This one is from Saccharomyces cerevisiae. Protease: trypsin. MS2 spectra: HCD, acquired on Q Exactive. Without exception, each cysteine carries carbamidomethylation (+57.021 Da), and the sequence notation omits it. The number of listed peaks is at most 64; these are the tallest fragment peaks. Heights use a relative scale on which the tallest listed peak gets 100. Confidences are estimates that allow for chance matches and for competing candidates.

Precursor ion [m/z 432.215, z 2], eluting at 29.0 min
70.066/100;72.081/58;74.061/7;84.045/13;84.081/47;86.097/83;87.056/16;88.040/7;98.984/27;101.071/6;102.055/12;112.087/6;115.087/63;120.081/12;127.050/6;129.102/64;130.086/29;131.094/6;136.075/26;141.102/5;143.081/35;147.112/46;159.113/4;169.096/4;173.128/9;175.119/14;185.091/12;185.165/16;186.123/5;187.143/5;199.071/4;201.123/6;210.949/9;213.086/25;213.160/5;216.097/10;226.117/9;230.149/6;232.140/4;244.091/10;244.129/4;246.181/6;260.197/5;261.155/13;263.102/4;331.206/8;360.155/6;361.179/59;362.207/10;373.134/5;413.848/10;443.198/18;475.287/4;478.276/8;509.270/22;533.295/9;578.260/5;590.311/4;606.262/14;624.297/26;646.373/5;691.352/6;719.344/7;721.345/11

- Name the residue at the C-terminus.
  Lysine (K).

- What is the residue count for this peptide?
  It has 8 residues.

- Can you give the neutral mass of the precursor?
  A neutral mass of 862.415 Da follows from (m/z − 1.00728) × 2.

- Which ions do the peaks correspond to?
  70.066 Imm-P, 74.061 Imm-T, 84.081 Imm-K-NH3, 87.056 Imm-N, 88.040 Imm-D, 115.087 a2, 120.081 Imm-F, 129.102 y1-H2O, 130.086 y1-NH3, 143.081 b2, 147.112 y1, 244.129 y2-NH3, 261.155 y2, 360.155 internal-PDF, 361.179 y6++, 509.270 y4, 624.297 y5, 721.345 y6

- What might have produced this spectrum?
  AAPDFTNK (secure)

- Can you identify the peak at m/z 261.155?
  At m/z 261.155 the ion is y2, which denotes the last 2 residues (NK), charge 1+.

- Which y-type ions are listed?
  y1, y2, y4, y5 and y6.

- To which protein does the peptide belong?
  Ribosome assembly protein 3 (RSA3, Q05942), residues 181 to 188.

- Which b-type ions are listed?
  b2.